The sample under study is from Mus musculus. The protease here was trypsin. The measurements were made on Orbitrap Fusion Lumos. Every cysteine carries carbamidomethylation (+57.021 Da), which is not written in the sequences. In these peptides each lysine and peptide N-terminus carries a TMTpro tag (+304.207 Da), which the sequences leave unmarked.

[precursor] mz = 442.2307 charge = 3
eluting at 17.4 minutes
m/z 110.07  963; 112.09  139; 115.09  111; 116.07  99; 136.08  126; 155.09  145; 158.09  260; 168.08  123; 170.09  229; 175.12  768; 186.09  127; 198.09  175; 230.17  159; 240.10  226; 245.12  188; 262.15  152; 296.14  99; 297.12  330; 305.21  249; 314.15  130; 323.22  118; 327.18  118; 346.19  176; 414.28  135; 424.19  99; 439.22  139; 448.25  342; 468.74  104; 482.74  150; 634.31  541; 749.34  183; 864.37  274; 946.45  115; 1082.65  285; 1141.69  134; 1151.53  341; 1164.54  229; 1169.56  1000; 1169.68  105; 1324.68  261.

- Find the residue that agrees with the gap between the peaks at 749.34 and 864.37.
  It works out to 115.03, which fits aspartate (D) (residue mass 115.03).

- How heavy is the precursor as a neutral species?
  Applying (m/z − 1.00728) × 3 yields 1323.670 Da.

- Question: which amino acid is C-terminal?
  Arginine, symbol R.

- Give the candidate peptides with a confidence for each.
  RDDGESVSR (near certain, 99%)

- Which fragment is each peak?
  175.12,y1+
262.15,y2+
448.25,y4+
634.31,y6+
749.34,y7+
864.37,y8+
346.19,b3++
439.22,b5++
482.74,b6++
158.09,y1-NH3+
245.12,y2-NH3+
946.45,b6-H2O+
1324.68,precursor+
112.09,imm. R-NH3
305.21,intact tag